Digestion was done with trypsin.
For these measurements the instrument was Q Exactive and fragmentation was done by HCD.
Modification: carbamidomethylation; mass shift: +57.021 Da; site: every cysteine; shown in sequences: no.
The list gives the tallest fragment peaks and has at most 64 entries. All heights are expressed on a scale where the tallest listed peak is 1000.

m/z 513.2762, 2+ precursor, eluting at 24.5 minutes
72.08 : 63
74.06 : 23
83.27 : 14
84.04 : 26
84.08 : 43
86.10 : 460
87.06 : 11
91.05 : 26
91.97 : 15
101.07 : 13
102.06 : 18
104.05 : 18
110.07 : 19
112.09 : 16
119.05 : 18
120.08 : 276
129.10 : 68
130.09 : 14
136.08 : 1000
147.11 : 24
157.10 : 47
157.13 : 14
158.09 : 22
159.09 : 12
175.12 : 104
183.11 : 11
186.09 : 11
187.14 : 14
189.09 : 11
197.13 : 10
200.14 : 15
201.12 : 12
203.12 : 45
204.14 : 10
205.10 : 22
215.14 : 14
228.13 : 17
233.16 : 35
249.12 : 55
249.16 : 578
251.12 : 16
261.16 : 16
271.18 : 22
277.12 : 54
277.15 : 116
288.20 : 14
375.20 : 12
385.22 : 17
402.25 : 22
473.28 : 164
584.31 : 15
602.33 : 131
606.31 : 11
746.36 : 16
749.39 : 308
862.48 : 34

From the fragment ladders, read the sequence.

Since the precursor at m/z 513.2762 has charge 2+, its neutral mass is 1024.538 Da.

The y series is read from the C-terminus and starts from water plus a proton (19.018):
y1 175.12: +156.10 = R
y2 288.20: +113.08 = L/I
y3 402.25: +114.05 = N
y4 473.28: +71.03 = A
y5 602.33: +129.05 = E
y6 749.39: +147.06 = F
y7 862.48: +113.09 = L/I
How far from the last y ion to MH+? 163.07 = Y

Spectrum assigned to YLFEANLR (calc. 1024.534 Da). The steps do not tell L from I, so the letters chosen there are not shown by the ladders.

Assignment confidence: confident, 99%
Ion assignments: y1 at 175.12 | y2 at 288.20 | y3 at 402.25 | y4 at 473.28 | y5 at 602.33 | y6 at 749.39 | y6^2 at 375.20 | y7 at 862.48 | b2 at 277.15 | y1-NH3 at 158.09 | y2-NH3 at 271.18 | y3-NH3 at 385.22 | y5-H2O at 584.31 | a2 at 249.16 | internal-AN at 186.09 | internal-NL-CO at 200.14 | internal-NL at 228.13 | internal-LF-CO at 233.16 | internal-FE-CO at 249.12 | internal-LF at 261.16 | internal-FE at 277.12 | immonium E-H2O at 84.04 | immonium L/I at 86.10 | immonium N at 87.06 | immonium E at 102.06 | immonium R-NH3 at 112.09 | immonium F at 120.08 | immonium Y at 136.08